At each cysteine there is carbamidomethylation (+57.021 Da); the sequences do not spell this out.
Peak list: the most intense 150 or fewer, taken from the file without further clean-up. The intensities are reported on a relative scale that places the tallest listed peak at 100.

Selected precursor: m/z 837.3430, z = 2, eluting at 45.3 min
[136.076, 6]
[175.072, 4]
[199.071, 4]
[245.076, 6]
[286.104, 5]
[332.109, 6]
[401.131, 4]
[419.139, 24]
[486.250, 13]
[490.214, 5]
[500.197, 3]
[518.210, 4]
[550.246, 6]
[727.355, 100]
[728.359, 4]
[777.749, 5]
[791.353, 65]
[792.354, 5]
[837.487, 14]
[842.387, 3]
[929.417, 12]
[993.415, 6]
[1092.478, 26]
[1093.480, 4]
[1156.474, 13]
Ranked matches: {"SSEDVYSDPGSPMM(ox)R": "45%", "SSEDVYSDPGSPM(ox)MR": "45%"}
Localization is not certain.
Protein: Probable glutamyl endopeptidase, chloroplastic (KK1_030772, A0A151RYR0)
Protein positions: 498-512
Peak identities (top candidate): 727.36 is y7-CH4SO | 791.35 is y7 | 1092.48 is y10-CH4SO | 419.14 is b4 | 1156.47 is y10 | 486.25 is y4-CH4SO | 929.42 is y9-CH4SO | 993.42 is y9 | 245.08 is ED internal | 332.11 is SED internal | 550.25 is y4 | 136.08 is Y immonium | 792.35 is y7 isotope | 490.21 is a5 | 286.10 is b3-H2O | 401.13 is b4-H2O | 175.07 is b2 | 1093.48 is y10-CH4SO isotope | 728.36 is y7-CH4SO isotope | 518.21 is b5 | 842.39 is y8-CH4SO | 500.20 is b5-H2O

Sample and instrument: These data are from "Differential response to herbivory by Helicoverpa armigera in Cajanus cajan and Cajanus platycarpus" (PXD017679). This one is from Cajanus cajan. The sample: material: leaf. The protein sample was treated with trypsin for digestion. Instrument of acquisition: Q Exactive HF.